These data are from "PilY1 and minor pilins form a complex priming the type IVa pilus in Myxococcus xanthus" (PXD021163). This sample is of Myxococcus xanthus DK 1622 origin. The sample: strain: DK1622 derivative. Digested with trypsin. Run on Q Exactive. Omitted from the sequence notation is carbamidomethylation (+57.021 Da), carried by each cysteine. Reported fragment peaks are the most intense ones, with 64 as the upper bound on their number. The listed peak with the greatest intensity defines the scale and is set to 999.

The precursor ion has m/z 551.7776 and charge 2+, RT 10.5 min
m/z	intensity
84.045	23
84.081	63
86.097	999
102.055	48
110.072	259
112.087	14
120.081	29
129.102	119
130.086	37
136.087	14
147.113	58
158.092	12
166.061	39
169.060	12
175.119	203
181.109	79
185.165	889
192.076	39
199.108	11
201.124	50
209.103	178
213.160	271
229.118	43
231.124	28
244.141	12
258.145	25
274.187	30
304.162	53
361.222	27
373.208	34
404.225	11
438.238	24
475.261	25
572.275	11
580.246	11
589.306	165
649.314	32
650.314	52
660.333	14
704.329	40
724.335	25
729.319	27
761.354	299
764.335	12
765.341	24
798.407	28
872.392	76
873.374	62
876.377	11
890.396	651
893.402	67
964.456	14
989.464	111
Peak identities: {"imm(E-H2O)": 84.045, "imm(L/I)": 86.097, "imm(E)": 102.055, "imm(R-NH3)": 112.087, "y1-NH3": 158.092, "y1": 175.119, "a2": 185.165, "internal-VE-CO": 201.124, "b2": 213.160, "internal-VE": 229.118, "y2": 274.187, "y3": 361.222, "y4": 475.261, "y5-NH3": 572.275, "y5": 589.306, "y6": 704.329, "y7": 761.354, "y8-H2O": 872.392, "y8-NH3": 873.374, "y8": 890.396, "y9": 989.464}
Putative peptide: IVEGDNNSVR (secure, 99%)
Molecular formula: C44H75N15O18; Monoisotopic mass: 1101.5415 Da; Bond coverage: 9 of 9; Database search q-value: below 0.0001